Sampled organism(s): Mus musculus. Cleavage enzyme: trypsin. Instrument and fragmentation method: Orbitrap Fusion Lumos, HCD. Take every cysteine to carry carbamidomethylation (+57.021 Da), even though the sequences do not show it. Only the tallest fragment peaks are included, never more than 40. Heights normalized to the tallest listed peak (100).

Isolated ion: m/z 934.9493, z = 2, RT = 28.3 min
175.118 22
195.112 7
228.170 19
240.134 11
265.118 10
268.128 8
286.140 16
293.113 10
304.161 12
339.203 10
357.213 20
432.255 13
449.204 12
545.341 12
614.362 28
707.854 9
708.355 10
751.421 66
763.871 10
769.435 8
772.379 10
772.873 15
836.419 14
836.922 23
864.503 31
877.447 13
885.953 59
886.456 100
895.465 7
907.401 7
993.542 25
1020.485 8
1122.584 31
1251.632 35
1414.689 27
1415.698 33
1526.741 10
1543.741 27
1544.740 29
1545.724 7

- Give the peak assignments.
  175.118	y1
228.170	b2
265.118	internal-EY-CO
293.113	internal-EY
304.161	y2
339.203	b3-H2O
357.213	b3
432.255	y3
545.341	y4
614.362	y5-H3PO4
707.854	y11-H3PO4^2
708.355	y11-H3PO4^2 isotope
751.421	y6-H3PO4
836.419	y13-H3PO4^2
836.922	y13-H3PO4^2 isotope
864.503	y7-H3PO4
885.953	p-H3PO4^2
886.456	p-H3PO4^2 isotope
907.401	b7
993.542	y8-H3PO4
1020.485	b8
1122.584	y9-H3PO4
1251.632	y10-H3PO4
1414.689	y11-H3PO4
1415.698	y11-H3PO4 isotope
1543.741	y12-H3PO4
1544.740	y12-H3PO4 isotope

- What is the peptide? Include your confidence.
  VKEYEEEIHS[Phospho]LKER
Confidence: 0.90
Lower-ranked matches: none found

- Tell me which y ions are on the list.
  y1, y2, y3 and y4.

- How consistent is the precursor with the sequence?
  The theoretical value, m/z 934.9431, yields a relative error of +6.6 ppm.